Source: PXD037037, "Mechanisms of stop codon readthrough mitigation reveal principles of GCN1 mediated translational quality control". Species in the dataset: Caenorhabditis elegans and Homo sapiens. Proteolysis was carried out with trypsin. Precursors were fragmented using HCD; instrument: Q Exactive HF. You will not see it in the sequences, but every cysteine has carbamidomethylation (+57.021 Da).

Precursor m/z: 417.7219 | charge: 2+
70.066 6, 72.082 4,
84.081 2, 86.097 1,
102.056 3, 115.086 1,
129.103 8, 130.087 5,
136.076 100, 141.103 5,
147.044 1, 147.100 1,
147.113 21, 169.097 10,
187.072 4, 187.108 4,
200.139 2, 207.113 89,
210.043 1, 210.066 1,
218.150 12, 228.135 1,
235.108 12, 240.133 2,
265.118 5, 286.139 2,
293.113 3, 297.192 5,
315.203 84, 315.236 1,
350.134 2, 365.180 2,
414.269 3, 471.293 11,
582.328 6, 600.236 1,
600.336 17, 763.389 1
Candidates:
* AYEGVPAK: very high, 99%
Calculated monoisotopic mass: 833.4283 Da
Precursor error: +1.1 ppm
Explained intensity: 95%
Bond coverage: 6 of 7
Taxon: Caenorhabditis elegans
Stretches of unproven order: A1-Y2
Fragment assignments:
imm(P)	70.066
imm(V)	72.082
imm(K-NH3)	84.081
imm(E)	102.056
y1-H2O	129.103
y1-NH3	130.087
imm(Y)	136.076
internal-PA-CO	141.103
y1	147.113
internal-PA	169.097
internal-EG	187.072
y2-H2O	200.139
a2	207.113
y2	218.150
b2	235.108
internal-YE-CO	265.118
internal-EGV	286.139
internal-YE	293.113
y3-H2O	297.192
y3	315.203
internal-YEG	350.134
y4	414.269
y5	471.293
y6-H2O	582.328
y6	600.336